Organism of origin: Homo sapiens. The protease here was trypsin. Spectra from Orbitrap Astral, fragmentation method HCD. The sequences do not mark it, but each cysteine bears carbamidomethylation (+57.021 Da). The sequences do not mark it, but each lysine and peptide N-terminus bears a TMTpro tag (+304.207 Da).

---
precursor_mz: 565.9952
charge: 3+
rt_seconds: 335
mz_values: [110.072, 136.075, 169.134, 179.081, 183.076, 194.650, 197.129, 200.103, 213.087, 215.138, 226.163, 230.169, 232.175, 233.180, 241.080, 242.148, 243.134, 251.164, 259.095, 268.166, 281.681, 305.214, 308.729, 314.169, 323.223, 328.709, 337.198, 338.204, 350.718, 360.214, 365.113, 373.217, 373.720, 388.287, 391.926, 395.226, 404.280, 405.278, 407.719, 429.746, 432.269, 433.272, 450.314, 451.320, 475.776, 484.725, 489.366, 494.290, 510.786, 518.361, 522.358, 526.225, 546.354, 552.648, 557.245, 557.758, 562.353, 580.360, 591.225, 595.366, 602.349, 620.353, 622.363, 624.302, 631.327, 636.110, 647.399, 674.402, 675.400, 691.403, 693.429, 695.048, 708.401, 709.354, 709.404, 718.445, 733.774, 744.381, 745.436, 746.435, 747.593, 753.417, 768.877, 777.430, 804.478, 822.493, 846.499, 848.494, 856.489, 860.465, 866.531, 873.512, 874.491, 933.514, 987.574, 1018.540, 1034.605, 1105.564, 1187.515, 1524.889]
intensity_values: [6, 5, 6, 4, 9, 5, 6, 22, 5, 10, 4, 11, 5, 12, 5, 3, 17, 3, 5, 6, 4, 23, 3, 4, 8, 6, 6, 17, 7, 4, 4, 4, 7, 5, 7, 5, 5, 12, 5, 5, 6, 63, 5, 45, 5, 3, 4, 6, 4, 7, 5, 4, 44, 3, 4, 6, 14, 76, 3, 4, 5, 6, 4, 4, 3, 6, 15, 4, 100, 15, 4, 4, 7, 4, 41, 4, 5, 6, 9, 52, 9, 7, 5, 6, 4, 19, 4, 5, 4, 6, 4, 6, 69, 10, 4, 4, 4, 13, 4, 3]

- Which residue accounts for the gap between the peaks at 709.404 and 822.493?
  A gap of 113.089 fits leucine or isoleucine (L/I), residue mass 113.084.

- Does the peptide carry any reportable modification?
  Nope.

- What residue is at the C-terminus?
  K, lysine.

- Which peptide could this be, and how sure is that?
  1. QLEAQLEEK | 0.99

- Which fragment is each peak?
  y1 = 451.320 | y1 2+ = 226.163 | y2 = 580.360 | y3 = 709.404 | y4 = 822.493 | y5 2+ = 475.776 | b1 = 433.272 | b2 = 546.354 | b3 = 675.400 | b4 = 746.435 | b5 = 874.491 | b6 = 987.574 | y2-H2O = 562.353 | y2-H2O 2+ = 281.681 | y3-H2O = 691.403 | y4-H2O = 804.478 | y5-NH3 = 933.514 | b5-H2O = 856.489 | a1 = 405.278 | a2 = 518.361 | a3 = 647.399 | a4 = 718.445 | a5 = 846.499 | prec 2+ = 848.494 | int AQ = 200.103 | int LE-CO = 215.138 | int QL = 242.148 | int LE = 243.134 | int LEA = 314.169 | whole tag = 305.214